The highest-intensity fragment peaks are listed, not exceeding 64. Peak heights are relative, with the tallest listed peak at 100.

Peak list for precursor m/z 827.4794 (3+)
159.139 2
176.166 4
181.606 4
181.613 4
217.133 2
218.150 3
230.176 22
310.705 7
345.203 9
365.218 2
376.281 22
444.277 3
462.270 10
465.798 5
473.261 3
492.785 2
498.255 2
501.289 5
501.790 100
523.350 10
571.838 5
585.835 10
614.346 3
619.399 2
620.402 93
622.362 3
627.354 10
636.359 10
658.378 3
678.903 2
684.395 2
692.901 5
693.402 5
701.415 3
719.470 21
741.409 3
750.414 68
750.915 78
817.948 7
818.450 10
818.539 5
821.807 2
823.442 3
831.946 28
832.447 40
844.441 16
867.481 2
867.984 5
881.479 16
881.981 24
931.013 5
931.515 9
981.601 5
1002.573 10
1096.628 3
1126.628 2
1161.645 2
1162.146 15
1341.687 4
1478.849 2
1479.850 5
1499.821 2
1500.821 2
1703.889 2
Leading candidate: (+229.16)-DQGK(+229.16)DPATLDYVVPFK(+229.16)
Certainty: near certain, 99%
Mods: a TMT 6/10/11-plex tag on the N-terminus, a TMT 6/10/11-plex tag on K4 and a TMT 6/10/11-plex tag on K16 | Calculated monoisotopic mass: 2479.3931 Da | Precursor mass error: +9.4 ppm | Matched intensity: 80% | Backbone bonds with an ion: 13 of 15 | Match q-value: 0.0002 | Source protein: Glucose-6-phosphate isomerase (pgi, P0A6T2) | Organism: Escherichia coli | Observed mass: 2479.416 Da | Order not fixed by the main ion series: G3-K4, P6-A7
Peak assignments: 376.281 [y1], 523.350 [y2], 620.402 [y3], 310.705 [y3^2], 719.470 [y4], 818.539 [y5], 981.601 [y6], 1096.628 [y7], 1478.849 [y11], 345.203 [b1], 473.261 [b2], 444.277 [b4^2], 1002.573 [b5], 501.790 [b5^2], 585.835 [b7^2], 636.359 [b8^2], 692.901 [b9^2], 1499.821 [b10], 750.414 [b10^2], 831.946 [b11^2], 881.479 [b12^2], 931.013 [b13^2], 492.785 [b5-18^2], 627.354 [b8-18^2], 684.395 [b9-17^2], 741.409 [b10-18^2], 823.442 [b11-17^2], 821.807 [p-17^3], 658.378 [int QGK(+229.16)D], 693.402 [b9^2 isotope], 750.915 [b10^2 isotope], 832.447 [b11^2 isotope], 881.981 [b12^2 isotope], 931.515 [b13^2 isotope], 1500.821 [b10 isotope]

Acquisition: Sample source (organism): Escherichia coli. Sample details: strain: DH5-alpha; material: cell lysate digest; medium: LB broth. The proteins were cleaved with trypsin. Which instrument and fragmentation? Orbitrap Fusion and HCD.